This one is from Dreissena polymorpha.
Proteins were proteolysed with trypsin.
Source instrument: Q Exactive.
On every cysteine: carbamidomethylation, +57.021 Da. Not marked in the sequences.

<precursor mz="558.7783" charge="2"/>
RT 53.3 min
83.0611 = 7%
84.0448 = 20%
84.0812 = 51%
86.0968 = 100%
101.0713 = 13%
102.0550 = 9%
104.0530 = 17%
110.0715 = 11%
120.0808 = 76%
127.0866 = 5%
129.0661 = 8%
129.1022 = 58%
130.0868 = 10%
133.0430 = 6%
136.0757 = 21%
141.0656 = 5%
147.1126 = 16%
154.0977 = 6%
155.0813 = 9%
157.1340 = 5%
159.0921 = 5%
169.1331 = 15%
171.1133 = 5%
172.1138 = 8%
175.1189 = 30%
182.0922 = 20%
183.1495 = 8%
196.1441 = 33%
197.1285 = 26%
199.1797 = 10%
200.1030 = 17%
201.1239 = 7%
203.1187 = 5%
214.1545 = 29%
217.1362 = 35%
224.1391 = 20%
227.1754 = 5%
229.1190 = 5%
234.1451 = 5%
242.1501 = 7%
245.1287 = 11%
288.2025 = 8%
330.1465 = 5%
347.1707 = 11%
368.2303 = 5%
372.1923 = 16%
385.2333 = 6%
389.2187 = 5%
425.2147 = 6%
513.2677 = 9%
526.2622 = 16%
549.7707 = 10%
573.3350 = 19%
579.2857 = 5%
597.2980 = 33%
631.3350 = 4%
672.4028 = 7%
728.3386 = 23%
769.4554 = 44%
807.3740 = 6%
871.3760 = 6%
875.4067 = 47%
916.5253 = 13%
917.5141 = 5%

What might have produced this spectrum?
QLFMATYSR
Posterior probability: 0.99

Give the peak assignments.
y1: 175.1189
y3: 425.2147
y4: 526.2622
y5: 597.2980
y6: 728.3386
y7: 875.4067
b2: 242.1501
b3: 389.2187
y5-H2O: 579.2857
b2-H2O: 224.1391
b3-NH3: 372.1923
a1: 101.0713
a2: 214.1545
precursor-H2O 2+: 549.7707
Imm-Q-NH3: 84.0448
Imm-L/I: 86.0968
Imm-M: 104.0530
Imm-F: 120.0808
Imm-Y: 136.0757

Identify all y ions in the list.
y1, y3, y4, y5, y6 and y7.

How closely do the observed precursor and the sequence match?
Theoretical m/z 558.7790; mass error -1.2 ppm.

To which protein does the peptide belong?
Coatomer subunit alpha (DPMN_160863, A0A9D4ENX9), residues 1018 to 1026 (shared; other genes: 1).

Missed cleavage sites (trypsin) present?
No site was missed.